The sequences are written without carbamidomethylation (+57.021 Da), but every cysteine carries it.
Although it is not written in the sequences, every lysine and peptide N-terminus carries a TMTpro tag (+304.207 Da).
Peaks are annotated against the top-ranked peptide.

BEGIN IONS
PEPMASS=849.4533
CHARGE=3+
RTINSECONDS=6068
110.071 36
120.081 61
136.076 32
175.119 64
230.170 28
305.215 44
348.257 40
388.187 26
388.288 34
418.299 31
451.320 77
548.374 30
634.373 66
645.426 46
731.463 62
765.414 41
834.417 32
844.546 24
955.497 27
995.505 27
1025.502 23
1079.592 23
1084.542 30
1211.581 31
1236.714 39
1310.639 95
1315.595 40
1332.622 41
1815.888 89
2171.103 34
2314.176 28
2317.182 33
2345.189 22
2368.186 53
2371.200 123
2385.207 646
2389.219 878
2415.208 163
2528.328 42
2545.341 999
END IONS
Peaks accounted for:
175.119  y1 +R
955.497  y7
1084.542  y8 +E
1310.639  y10 +PE
1815.888  y14
2171.103  y17 +LLE
731.463  b4
844.546  b5 +L
1236.714  b8 +QLE(na)
348.257  a1
120.081  imm F
136.076  imm Y
305.215  cleaved tag
Peptide: ALLELQLEPEELYQTFQR plus a sodium ion in place of a proton (+21.982 Da), site not determined, 40%

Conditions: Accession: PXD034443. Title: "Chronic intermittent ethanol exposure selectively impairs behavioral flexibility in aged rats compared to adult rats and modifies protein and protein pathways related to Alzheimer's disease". Origin (species): Rattus norvegicus. Conditions of this sample: material: hippocampus; time: aged (70 weeks old at start); tmt mix: ethanol gavage and water gavage rats; fraction: 2. Protein cleavage by trypsin. What were the spectra measured on? Q Exactive HF.